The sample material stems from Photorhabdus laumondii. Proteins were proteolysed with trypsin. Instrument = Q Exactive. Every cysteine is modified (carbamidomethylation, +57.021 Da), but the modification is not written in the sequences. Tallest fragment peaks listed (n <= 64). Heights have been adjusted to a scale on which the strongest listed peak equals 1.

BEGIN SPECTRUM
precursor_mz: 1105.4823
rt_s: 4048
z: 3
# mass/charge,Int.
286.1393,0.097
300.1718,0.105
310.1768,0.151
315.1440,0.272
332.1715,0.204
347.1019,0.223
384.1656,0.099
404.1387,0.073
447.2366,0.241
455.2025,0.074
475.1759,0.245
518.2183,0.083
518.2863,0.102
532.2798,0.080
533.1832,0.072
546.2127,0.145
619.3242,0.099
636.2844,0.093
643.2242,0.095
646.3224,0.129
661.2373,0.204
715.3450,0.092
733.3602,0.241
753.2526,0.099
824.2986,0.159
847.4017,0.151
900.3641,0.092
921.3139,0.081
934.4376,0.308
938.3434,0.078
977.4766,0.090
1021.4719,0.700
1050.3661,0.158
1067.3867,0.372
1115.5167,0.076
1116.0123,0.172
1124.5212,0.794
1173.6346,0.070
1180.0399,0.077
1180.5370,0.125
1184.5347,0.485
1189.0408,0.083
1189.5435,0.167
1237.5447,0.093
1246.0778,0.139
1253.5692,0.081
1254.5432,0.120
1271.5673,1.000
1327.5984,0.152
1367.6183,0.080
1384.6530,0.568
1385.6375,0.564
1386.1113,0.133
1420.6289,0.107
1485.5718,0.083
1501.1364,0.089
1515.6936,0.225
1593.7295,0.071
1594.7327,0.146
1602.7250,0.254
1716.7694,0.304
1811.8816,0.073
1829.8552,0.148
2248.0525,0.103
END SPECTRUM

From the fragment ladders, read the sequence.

At charge 3+, a precursor m/z of 1105.4823 gives a neutral mass of 3313.425 Da.

Starting from water plus a proton (19.018), the y series reads from the C-terminus:
y2 310.1768: +291.1590 = perhaps K + Y (order unknown)
y3 447.2366: +137.0598 = H
y5 619.3242: +172.0876 = perhaps A + T (order unknown)
y6 733.3602: +114.0360 = N
y7 847.4017: +114.0415 = N
y8 934.4376: +87.0359 = S
y9 1021.4719: +87.0343 = S
y10 1184.5347: +163.0628 = Y
y11 1271.5673: +87.0326 = S
y12 1384.6530: +113.0857 = L/I
y13 1515.6936: +131.0406 = M
y14 1602.7250: +87.0314 = S
y15 1716.7694: +114.0444 = N
y16 1829.8552: +113.0858 = L/I
y ion 2248.0525: +418.1973 = a gap, not read here
From the last y ion to the whole peptide (MH+): 1066.38 = a gap, not read here

b fragments, read from the N-terminus, starting with one proton (1.007):
b ion 315.1440: +314.1367 = perhaps Q + W (order unknown)
b ion 475.1759: +160.0319 = C(+57.02)
b ion 546.2127: +71.0368 = A
b ion 661.2373: +115.0246 = D
b ion 824.2986: +163.0613 = Y
b ion 938.3434: +114.0448 = N
b ion 1067.3867: +129.0433 = E
b ion 1485.5718: +418.1851 = a gap, not read here

Putting the steps together: {314.1367}CADYNE{418.1851}LNSMLSYSSNN{172.0876}H{291.1590}. This is not a full sequence. Read L as L or I.

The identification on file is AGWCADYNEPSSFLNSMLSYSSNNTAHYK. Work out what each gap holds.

The gap of 314.1367 is AGW, calculated 314.138.
The gap of 418.1851 is PSSF, calculated 418.185.
The gap of 172.0876 is TA, calculated 172.085.
The gap of 291.1590 is YK, calculated 291.158.
Peptide mass: 3313.408 Da (calculated).

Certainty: 99%
What each peak is: 1271.57 y(11) | 1124.52 y(20)(2+) | 1021.47 y(9) | 1384.65 y(12) | 1385.64 y(12)+i | 1184.53 y(10) | 1067.39 b(9) | 934.44 y(8) | 1716.77 y(15) | 315.14 b(3) | 1602.73 y(14) | 475.18 b(4) | 447.24 y(3) | 733.36 y(6) | 1515.69 y(13) | 347.10 internal CAD | 661.24 b(6) | 1116.01 y(20)-17(2+) | 1189.54 y(21)(2+)+i | 824.30 b(7) | 1050.37 b(9)-17 | 1327.60 y(23)(2+) | 310.18 y(2) | 847.40 y(7) | 1829.86 y(16) | 546.21 b(5) | 1246.08 y(22)(2+) | 646.32 internal PSSFLN | 1180.54 y(21)-17(2+) | 1254.54 y(11)-17 | 1420.63 y(25)(2+) | 2248.05 y(20) | 619.32 y(5) | 643.22 b(6)-18 | 1237.54 y(22)-17(2+) | 636.28 y(11)(2+) | 715.35 y(6)-18 | 1485.57 b(13) | 1189.04 y(21)(2+) | 518.22 a(5) | 1253.57 y(11)-18 | 921.31 b(8)-17 | 1367.62 y(12)-17 | 532.28 internal PSSFL | 938.34 b(8) | 1180.04 y(21)-18(2+) | 1115.52 y(20)-18(2+) | 404.14 internal GWC | 533.18 internal WCAD